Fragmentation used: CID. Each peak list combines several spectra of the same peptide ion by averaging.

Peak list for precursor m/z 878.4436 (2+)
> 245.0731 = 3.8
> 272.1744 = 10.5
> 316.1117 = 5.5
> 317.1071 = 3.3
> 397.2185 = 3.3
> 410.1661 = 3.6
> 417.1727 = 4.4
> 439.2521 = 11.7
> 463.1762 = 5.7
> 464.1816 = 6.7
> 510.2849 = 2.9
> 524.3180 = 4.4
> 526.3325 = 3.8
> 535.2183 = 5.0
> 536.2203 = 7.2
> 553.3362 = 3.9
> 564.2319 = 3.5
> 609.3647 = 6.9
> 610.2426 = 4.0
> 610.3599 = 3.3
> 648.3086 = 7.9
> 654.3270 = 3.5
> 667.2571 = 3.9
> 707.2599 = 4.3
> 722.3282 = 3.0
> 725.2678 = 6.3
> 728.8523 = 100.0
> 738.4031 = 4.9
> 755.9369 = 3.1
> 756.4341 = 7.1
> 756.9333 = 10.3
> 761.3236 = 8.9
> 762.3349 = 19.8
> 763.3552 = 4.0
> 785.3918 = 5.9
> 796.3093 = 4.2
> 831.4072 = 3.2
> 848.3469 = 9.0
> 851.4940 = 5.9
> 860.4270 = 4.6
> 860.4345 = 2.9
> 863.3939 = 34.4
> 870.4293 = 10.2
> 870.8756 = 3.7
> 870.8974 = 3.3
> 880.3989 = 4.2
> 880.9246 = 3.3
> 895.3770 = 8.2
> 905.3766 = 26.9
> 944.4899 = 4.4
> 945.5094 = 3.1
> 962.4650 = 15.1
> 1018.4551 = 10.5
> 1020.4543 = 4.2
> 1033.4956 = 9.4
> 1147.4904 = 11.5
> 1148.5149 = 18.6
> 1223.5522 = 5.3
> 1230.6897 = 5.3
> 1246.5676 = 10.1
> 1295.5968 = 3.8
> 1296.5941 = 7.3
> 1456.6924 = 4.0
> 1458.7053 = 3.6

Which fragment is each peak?
- ED internal, 245.07
- a2, 272.17
- b3, 397.22
- PLVE internal, 439.25
- y5, 535.22
- b5, 609.36
- b5 isotope, 610.36
- y14++, 728.85
- b6, 738.40
- y7, 761.32
- y15++, 785.39
- y8, 848.35
- b7, 851.49
- y9, 905.38
- y10, 1018.46
- y11, 1147.49
- y12, 1246.57
- y14, 1456.69

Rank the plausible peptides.
WLPLVELGSPEDTGDK - 0.99

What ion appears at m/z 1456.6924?
The peak at m/z 1456.6924 is assigned to y14, which represents the last 14 residues (PLVELGSPEDTGDK), charge 1+.

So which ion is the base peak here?
m/z 728.8523 = y14++; the last 14 residues (PLVELGSPEDTGDK), charge 2+.

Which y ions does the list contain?
y5, y7, y8, y9, y10, y11, y12, y14 and y15.